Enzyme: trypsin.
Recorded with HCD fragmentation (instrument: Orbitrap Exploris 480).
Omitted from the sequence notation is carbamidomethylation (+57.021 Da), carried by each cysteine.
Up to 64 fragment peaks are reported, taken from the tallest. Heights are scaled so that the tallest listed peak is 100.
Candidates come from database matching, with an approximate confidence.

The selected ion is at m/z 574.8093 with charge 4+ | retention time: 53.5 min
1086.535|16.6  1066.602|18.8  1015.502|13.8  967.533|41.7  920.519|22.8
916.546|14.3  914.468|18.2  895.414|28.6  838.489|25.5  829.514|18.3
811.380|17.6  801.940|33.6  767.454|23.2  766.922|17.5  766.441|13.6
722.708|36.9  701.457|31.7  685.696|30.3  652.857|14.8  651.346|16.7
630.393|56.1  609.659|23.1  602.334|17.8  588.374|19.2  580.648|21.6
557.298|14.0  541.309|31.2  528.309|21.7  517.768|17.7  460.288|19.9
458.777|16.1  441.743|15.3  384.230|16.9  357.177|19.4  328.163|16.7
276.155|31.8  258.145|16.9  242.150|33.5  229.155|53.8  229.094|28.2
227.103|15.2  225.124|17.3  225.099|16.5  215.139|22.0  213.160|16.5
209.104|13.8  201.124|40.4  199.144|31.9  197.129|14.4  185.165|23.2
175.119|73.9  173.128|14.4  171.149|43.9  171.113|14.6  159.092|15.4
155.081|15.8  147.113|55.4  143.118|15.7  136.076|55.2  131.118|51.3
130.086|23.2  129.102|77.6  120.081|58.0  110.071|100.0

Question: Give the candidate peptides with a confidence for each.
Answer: LQDISHAVQTHVEAHGLSVVR
Confidence: 99%

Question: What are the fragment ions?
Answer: immonium H at 110.071, y1 at 175.119, y6 at 630.393, y9 at 967.533, y15 2+ at 801.940, b2 at 242.150, y19 3+ at 685.696, y8 at 838.489, y7 at 767.454, y17 3+ at 609.659, y16 3+ at 580.648, y4 at 460.288, b3 at 357.177, y10 at 1066.602, y11 2+ at 602.334, b2-NH3 at 225.124, int GLS at 258.145, y7 2+ at 384.230, y12 2+ at 652.857, b5 at 557.298

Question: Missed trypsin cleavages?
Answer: None were missed.

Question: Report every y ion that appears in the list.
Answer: y1, y4, y6, y7, y8, y9, y10, y11, y12, y15, y16, y17 and y19.